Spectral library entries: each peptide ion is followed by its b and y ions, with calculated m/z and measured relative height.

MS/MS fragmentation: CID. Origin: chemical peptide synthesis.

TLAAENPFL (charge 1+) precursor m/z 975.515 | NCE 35
• (279.170;3) "y2"
• (286.176;3) "b3"
• (357.213;6) "b4"
• (376.223;54) "y3"
• (486.256;9) "b5"
• (490.266;69) "y4"
• (600.299;100) "b6"
• (619.309;12) "y5"
• (690.346;27) "y6"
• (697.352;20) "b7"
• (761.383;86) "y7"
• (844.420;65) "b8"
• (874.467;1) "y8"

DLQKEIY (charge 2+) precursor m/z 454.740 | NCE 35
• (182.081;49) "y1"
• (229.118;15) "b2"
• (243.140;1) "b4++"
• (276.655;1) "y4++"
• (295.165;5) "y2"
• (307.661;1) "b5++"
• (340.684;4) "y5++"
• (357.177;5) "b3"
• (364.203;5) "b6++"
• (397.226;3) "y6++"
• (424.208;1) "y3"
• (485.272;1) "b4"
• (552.303;18) "y4"
• (614.314;10) "b5"
• (680.361;43) "y5"
• (727.398;100) "b6"
• (793.445;1) "y6"

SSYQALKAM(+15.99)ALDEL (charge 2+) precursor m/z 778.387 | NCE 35
• (261.145;3) "y2"
• (338.135;2) "b3"
• (376.171;9) "y3"
• (425.227;3) "b8++"
• (466.193;4) "b4"
• (489.255;6) "y4"
• (510.276;1) "y9++"
• (534.263;6) "b10++"
• (537.230;8) "b5"
• (560.293;13) "y5"
• (590.805;8) "b11++"
• (609.824;4) "y11++"
• (648.319;34) "b12++"
• (650.314;23) "b6"
• (691.355;14) "y12++"
• (707.328;10) "y6"
• (712.840;100) "b13++"
• (734.871;6) "y13++"
• (778.365;1) "y7"
• (778.409;1) "b7"
• (849.446;11) "b8"
• (906.460;23) "y8"
• (996.482;24) "b9"
• (1019.544;15) "y9"
• (1067.519;14) "b10"
• (1090.581;11) "y10"
• (1180.603;37) "b11"
• (1218.640;3) "y11"
• (1295.630;12) "b12"
• (1381.703;1) "y12"
• (1424.673;1) "b13"

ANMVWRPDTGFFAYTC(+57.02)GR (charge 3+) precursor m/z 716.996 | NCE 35
• (232.140;3) "y2"
• (247.113;2) "y4++"
• (317.128;13) "b3"
• (328.645;7) "y5++"
• (364.163;5) "y6++"
• (392.171;20) "y3"
• (416.196;12) "b4"
• (428.218;13) "b7++"
• (437.697;14) "y7++"
• (485.732;14) "b8++"
• (493.219;39) "y4"
• (511.232;13) "y8++"
• (536.256;11) "b9++"
• (564.766;14) "b10++"
• (590.266;14) "y10++"
• (602.276;22) "b5"
• (638.301;57) "b11++"
• (647.780;17) "y11++"
• (656.282;81) "y5"
• (696.306;38) "y12++"
• (711.835;3) "b12++"
• (727.319;44) "y6"
• (747.353;79) "b13++"
• (758.377;50) "b6"
• (774.357;37) "y13++"
• (828.885;40) "b14++"
• (855.429;9) "b7"
• (867.396;100) "y14++"
• (874.388;36) "y7"
• (879.409;29) "b15++"
• (916.930;89) "y15++"
• (959.424;45) "b16++"
• (970.456;6) "b8"
• (982.451;65) "y16++"
• (1021.456;8) "y8"
• (1039.472;6) "y17++"
• (1071.504;4) "b9"
• (1078.477;14) "y9"
• (1128.526;4) "b10"
• (1179.525;1) "y10"
• (1275.594;12) "b11"
• (1294.552;3) "y11"
• (1391.605;1) "y12"
• (1493.699;1) "b13"
• (1547.706;1) "y13"

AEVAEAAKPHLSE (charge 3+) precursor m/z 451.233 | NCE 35
• (148.060;1) "y1"
• (201.087;9) "b2"
• (235.092;1) "y2"
• (243.121;1) "y4++"
• (291.648;1) "y5++"
• (300.155;1) "b3"
• (348.177;1) "y3"
• (355.695;1) "y6++"
• (371.193;1) "b4"
• (391.214;1) "y7++"
• (426.732;1) "y8++"
• (434.232;1) "b9++"
• (485.235;1) "y4"
• (491.254;2) "y9++"
• (500.235;1) "b5"
• (502.762;1) "b10++"
• (526.772;9) "y10++"
• (559.304;1) "b11++"
• (571.272;1) "b6"
• (576.306;100) "y11++"
• (582.288;1) "y5"
• (602.820;1) "b12++"
• (640.828;6) "y12++"
• (710.383;1) "y6"
• (770.404;1) "b8"
• (781.420;1) "y7"
• (852.457;1) "y8"
• (867.457;1) "b9"
• (981.500;1) "y9"
• (1004.516;1) "b10"
• (1052.537;1) "y10"

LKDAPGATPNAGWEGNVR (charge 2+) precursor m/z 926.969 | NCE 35
• (274.187;1) "y2"
• (357.213;4) "b3"
• (388.230;1) "y3"
• (426.235;1) "b9++"
• (428.250;10) "b4"
• (445.252;12) "y4"
• (483.256;1) "b10++"
• (525.303;2) "b5"
• (547.285;1) "b12++"
• (550.268;3) "y10++"
• (574.294;8) "y5"
• (582.325;3) "b6"
• (636.310;2) "y12++"
• (640.325;1) "b13++"
• (653.362;9) "b7"
• (704.846;11) "b14++"
• (713.347;55) "y14++"
• (733.357;2) "b15++"
• (748.866;46) "y15++"
• (754.409;29) "b8"
• (760.374;8) "y6"
• (790.379;2) "b16++"
• (806.379;3) "y16++"
• (817.395;18) "y7"
• (839.913;1) "b17++"
• (851.462;4) "b9"
• (870.427;15) "y17++"
• (888.432;11) "y8"
• (965.505;3) "b10"
• (1002.475;3) "y9"
• (1036.542;6) "b11"
• (1093.564;3) "b12"
• (1099.528;100) "y10"
• (1200.576;39) "y11"
• (1271.613;6) "y12"
• (1279.643;5) "b13"
• (1328.634;10) "y13"
• (1408.686;13) "b14"
• (1425.687;75) "y14"
• (1465.707;1) "b15"
• (1496.724;14) "y15"
• (1579.750;1) "b16"
• (1611.751;9) "y16"
• (1678.818;3) "b17"